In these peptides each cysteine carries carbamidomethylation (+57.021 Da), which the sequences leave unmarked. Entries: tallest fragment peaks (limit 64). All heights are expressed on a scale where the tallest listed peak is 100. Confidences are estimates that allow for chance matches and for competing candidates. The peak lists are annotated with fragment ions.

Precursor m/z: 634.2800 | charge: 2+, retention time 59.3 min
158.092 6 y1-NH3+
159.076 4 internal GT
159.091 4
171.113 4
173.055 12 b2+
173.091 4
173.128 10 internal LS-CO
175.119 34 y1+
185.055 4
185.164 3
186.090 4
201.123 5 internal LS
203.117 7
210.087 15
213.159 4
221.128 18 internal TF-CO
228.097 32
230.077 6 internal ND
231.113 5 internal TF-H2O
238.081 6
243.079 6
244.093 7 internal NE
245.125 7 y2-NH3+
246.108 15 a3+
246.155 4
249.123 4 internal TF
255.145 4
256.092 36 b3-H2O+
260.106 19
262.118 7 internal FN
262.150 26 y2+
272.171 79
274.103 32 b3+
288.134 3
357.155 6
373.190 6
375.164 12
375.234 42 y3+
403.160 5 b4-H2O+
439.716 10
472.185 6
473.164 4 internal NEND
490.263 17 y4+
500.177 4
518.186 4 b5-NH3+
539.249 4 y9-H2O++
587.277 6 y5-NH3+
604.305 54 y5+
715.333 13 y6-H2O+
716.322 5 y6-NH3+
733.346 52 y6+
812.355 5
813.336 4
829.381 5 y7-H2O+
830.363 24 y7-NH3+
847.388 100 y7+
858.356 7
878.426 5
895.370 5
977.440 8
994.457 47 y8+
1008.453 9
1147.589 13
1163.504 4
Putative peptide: DGTFNENDLSR (confidence 0.99)
PTMs: none
Calculated monoisotopic mass: 1266.5477 Da
Precursor mass error: -1.7 ppm
Share of listed intensity explained: 67%
Bond coverage: 9 of 10
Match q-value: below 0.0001
Source protein: Taurine--pyruvate aminotransferase (tpa, Q5LVM7)
Location: 2-12
Precursor neutral mass: 1266.545 Da
Order not fixed by the main ion series: D1-G2

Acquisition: Organisms in this study: Alteromonas macleodii and Ruegeria pomeroyi DSS-3. Experimental condition: strain: DSS-3; material: cells; medium: acetate. Digestion enzyme: trypsin. MS/MS acquired on Orbitrap Fusion.